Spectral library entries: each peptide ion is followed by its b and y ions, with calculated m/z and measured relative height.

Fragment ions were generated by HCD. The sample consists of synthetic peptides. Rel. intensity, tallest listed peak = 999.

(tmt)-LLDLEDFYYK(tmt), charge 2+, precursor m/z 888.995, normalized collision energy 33
343.2543 569 b1
376.2757 440 y1
456.3383 300 b2
539.3391 360 y2
571.3653 999 b3
684.4493 160 b4
702.4024 200 y3
813.4919 190 b5
849.4708 539 y4
928.5189 500 b6
964.4977 170 y5
1075.5873 140 b7
1093.5403 110 y6
1206.6244 260 y7
1238.6506 100 b8
1321.6514 90 y8
1401.7140 50 b9
1434.7355 100 y9

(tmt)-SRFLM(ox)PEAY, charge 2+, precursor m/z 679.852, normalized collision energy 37
182.0812 999 y1
253.1183 382 y2
317.2022 59 b1
367.2315 411 b4++
440.7492 206 b5++
473.3033 176 b2
479.2137 500 y4
489.2756 88 b6++
553.7969 558 b7++
589.3155 118 b8++
620.3718 235 b3
733.4558 470 b4
880.4912 176 b5

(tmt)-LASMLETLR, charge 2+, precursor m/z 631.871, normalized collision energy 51
175.1190 939 y1
288.2030 130 y2
343.2543 460 b1
389.2507 170 y3
414.2914 460 b2
501.3234 999 b3
518.2933 30 y4
631.3774 40 y5
632.3639 559 b4
745.4479 150 b5
762.4178 20 y6
849.4499 20 y7
874.4905 60 b6
920.4870 30 y8

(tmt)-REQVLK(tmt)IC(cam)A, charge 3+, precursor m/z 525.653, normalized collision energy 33
193.6393 107 b1++
250.0856 999 y2
258.1606 375 b2++
322.1899 392 b3++
363.1697 250 y3
371.7241 268 b4++
386.2713 125 b1
417.2595 36 y5++
428.2661 285 b5++
515.3139 161 b2
606.8951 803 b6++
663.4371 375 b7++
720.4276 446 y4
742.4409 71 b4
743.4525 36 b8++
833.5116 268 y5
855.5250 36 b5
932.5800 89 y6
1060.6387 71 y7

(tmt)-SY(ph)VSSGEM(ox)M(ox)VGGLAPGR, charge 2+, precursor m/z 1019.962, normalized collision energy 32
175.1190 150 y1
232.1404 30 y2
317.2022 170 b1
329.1932 999 y3
400.2303 330 y4
513.3143 60 y5
560.2319 160 b2
570.3358 130 y6
627.3573 330 y7
659.3003 240 b3
726.4257 140 y8
746.3323 120 b4
833.3644 50 b5
873.4611 60 y9
890.3858 60 b6
1166.4639 30 b8
1206.5605 30 y12
1313.4993 30 b9
1380.6246 50 y14
1479.6930 20 y15
1639.6946 30 b13
1710.7317 60 b14

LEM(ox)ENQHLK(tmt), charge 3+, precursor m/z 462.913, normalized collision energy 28
243.1339 260 b2
313.7130 70 y3++
376.2757 230 y1
377.7423 30 y4++
434.7637 100 y5++
489.3598 150 y2
499.2850 260 y6++
572.8027 999 y7++
626.4187 80 y3
637.3240 569 y8++

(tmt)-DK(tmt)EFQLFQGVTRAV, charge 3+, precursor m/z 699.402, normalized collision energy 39
118.0863 40 y1
189.1234 50 y2
345.1971 320 b1
351.7312 70 b2++
416.2525 500 b3++
446.2722 90 y4
489.7867 370 b4++
545.3406 70 y5
553.8160 999 b5++
602.3621 270 y6
610.3580 460 b6++
683.8922 150 b7++
697.8750 10 y12++
702.4550 10 b2
730.4206 170 y7
747.9215 90 b8++
776.4322 120 b9++
825.9664 20 b10++
831.4976 50 b3
876.5039 80 y13++
877.4890 250 y8
978.5660 40 b4
990.5731 110 y9
1106.6246 40 b5
1118.6317 60 y10
1219.7087 20 b6
1265.7001 50 y11
1366.7771 10 b7
1394.7427 30 y12